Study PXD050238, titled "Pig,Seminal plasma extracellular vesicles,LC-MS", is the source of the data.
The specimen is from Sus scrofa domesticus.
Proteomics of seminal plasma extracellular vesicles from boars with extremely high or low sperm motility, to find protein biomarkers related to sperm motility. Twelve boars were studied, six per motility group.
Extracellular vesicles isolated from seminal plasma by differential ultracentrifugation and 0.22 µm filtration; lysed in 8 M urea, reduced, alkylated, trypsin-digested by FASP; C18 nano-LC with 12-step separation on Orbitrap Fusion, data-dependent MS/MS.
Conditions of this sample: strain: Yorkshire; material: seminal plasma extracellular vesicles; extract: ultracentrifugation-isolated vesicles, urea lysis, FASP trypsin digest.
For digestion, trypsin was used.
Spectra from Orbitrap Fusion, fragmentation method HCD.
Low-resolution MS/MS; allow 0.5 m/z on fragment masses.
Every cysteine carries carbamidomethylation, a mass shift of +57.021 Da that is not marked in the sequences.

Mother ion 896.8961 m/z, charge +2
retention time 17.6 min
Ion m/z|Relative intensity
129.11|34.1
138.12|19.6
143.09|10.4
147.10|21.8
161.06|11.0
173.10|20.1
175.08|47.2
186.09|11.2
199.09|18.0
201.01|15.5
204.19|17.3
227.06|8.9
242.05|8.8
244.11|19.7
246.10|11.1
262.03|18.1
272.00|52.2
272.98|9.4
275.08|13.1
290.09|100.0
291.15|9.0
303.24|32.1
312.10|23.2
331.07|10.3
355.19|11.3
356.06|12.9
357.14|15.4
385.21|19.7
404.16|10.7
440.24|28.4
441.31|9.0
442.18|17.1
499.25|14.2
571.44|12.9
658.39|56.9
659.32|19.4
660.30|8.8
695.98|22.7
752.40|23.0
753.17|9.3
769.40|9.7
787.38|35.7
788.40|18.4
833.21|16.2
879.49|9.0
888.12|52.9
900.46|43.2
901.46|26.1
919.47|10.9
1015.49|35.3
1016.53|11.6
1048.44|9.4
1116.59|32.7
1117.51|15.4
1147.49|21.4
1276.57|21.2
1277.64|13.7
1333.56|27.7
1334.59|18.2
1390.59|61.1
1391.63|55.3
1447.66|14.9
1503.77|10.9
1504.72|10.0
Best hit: ECIGGCTDLESMHKR
Chance of being right: 99%
Could also be: none
Chemical formula: C70H117N23O26S3
Theoretical neutral mass: 1791.7702 Da
Mass error: +4.1 ppm
Matched intensity: 69%
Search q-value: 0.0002
Observed mass: 1791.778 Da
Assigned peaks: 290.09 = b2; 1390.59 = y12; 658.39 = y5; 1391.63 = y12 iso1; 888.12 = precursor-H2O 2+; 272.00 = b2-H2O; 175.08 = y1; 900.46 = y7; 787.38 = y6; 1015.49 = y8; 1116.59 = y9; 303.24 = y2; 440.24 = y3; 1333.56 = y11; 901.46 = y7 iso1; 752.40 = y13 2+; 695.98 = y12 2+; 1276.57 = y10; 385.21 = b3-H2O; 659.32 = y5 iso1; 788.40 = y6 iso1; 1334.59 = y11 iso1; 262.03 = a2; 442.18 = b4-H2O; 1117.51 = y9 iso1; 499.25 = b5-H2O or y8-H2O 2+; 1277.64 = y10 iso1; 571.44 = y4; 1016.53 = y8 iso1; 1503.77 = y13; 1504.72 = y13 iso1; 769.40 = y6-H2O; 441.31 = y3 iso1